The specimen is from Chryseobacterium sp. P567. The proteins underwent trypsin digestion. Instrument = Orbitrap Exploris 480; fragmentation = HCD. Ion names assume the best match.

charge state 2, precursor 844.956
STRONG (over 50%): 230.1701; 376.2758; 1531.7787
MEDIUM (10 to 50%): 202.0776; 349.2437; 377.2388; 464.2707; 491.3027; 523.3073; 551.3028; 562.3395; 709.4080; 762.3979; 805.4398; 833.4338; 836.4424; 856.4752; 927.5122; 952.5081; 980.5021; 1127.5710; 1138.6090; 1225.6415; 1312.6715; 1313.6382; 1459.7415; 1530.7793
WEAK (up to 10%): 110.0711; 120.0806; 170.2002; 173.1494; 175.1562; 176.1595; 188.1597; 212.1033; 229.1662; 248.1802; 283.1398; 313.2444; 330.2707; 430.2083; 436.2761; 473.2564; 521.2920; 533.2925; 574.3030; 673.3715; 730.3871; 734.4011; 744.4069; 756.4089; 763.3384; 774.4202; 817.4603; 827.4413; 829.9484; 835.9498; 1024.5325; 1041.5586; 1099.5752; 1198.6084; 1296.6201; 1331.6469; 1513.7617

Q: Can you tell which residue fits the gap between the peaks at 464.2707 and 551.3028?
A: The spacing comes out at 87.0321. That corresponds to serine (S), residue mass 87.0320.

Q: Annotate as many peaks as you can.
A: 376.2758 y1, 491.3027 y2, 562.3395 y3, 709.4080 y4, 856.4752 y5, 927.5122 y6, 1041.5586 y7, 1138.6090 y8, 1225.6415 y9, 1312.6715 y10, 377.2388 b1, 464.2707 b2, 551.3028 b3, 762.3979 b5, 833.4338 b6, 980.5021 b7, 1127.5710 b8, 1198.6084 b9, 1313.6382 b10, 1024.5325 y7-NH3, 533.2925 b3-H2O, 1296.6201 b10-NH3, 349.2437 a1, 436.2761 a2, 523.3073 a3, 734.4011 a5, 805.4398 a6, 952.5081 a7, 1099.5752 a8, 835.9498 precursor-H2O 2+, 836.4424 precursor-NH3 2+, 212.1033 PN internal, 283.1398 PNA internal, 430.2083 PNAF internal, 120.0806 imm. F, 230.1701 cleaved tag

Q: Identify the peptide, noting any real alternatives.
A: (tmt)-FSSPNAFFADK(tmt) (confident, 99%)

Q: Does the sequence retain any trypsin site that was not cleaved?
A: Zero.

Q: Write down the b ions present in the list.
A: b1, b2, b3, b5, b6, b7, b8, b9 and b10.